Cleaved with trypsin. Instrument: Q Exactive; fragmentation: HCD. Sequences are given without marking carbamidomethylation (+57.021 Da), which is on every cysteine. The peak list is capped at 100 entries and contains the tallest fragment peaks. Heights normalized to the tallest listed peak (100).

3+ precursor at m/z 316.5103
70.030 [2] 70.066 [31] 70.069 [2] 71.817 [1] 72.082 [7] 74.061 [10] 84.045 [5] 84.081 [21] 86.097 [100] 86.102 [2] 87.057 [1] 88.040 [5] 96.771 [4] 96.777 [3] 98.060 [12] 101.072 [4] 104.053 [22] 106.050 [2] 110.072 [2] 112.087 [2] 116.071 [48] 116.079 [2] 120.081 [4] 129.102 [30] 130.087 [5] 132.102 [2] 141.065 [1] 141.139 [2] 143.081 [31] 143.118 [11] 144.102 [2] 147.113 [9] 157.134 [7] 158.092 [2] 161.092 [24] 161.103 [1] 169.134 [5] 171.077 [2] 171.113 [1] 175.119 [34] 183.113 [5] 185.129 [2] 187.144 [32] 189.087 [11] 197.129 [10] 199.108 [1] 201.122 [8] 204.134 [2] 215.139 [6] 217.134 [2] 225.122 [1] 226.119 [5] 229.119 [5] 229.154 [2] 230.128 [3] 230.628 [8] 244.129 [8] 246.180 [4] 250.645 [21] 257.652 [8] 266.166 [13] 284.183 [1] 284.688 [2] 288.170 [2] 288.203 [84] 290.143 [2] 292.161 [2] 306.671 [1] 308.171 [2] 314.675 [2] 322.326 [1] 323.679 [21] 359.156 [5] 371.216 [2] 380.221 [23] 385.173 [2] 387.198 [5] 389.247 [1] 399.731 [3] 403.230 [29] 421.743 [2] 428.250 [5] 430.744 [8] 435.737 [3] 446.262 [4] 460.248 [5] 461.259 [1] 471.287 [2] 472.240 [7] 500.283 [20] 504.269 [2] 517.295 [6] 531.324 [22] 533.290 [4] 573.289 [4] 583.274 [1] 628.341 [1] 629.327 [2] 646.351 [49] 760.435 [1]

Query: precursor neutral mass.
Neutral mass = 3 × (m/z − 1.00728) = 946.509 Da.

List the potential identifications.
STLDKDLR
Conf.: 0.99

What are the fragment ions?
74.06 -> imm. T, 84.08 -> imm. K-NH3, 86.10 -> imm. L/I, 88.04 -> imm. D, 112.09 -> imm. R-NH3, 158.09 -> y1-NH3, 161.09 -> a2, 171.08 -> b2-H2O, 175.12 -> y1, 187.14 -> internal-TL-CO, 189.09 -> b2, 197.13 -> internal-TL-H2O, 201.12 -> internal-LD-CO, 215.14 -> internal-TL, 229.12 -> internal-LD, 244.13 -> internal-DK, 257.65 -> y4-NH3++, 266.17 -> y4++, 288.20 -> y2, 314.68 -> y5-H2O++, 323.68 -> y5++, 359.16 -> internal-DKD, 371.22 -> y6-H2O++, 380.22 -> y6++, 403.23 -> y3, 421.74 -> y7-H2O++, 430.74 -> y7++, 472.24 -> internal-LDKD, 531.32 -> y4, 628.34 -> y5-H2O, 629.33 -> y5-NH3, 646.35 -> y5

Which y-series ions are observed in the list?
y1, y2, y3, y4, y5, y6 and y7.

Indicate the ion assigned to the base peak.
The ion at m/z 86.097 is imm. L/I, corresponding to the immonium ion of leucine or isoleucine.

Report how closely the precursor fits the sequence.
m/z (calc) = 316.5101; error = +0.7 ppm.

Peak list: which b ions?
b2.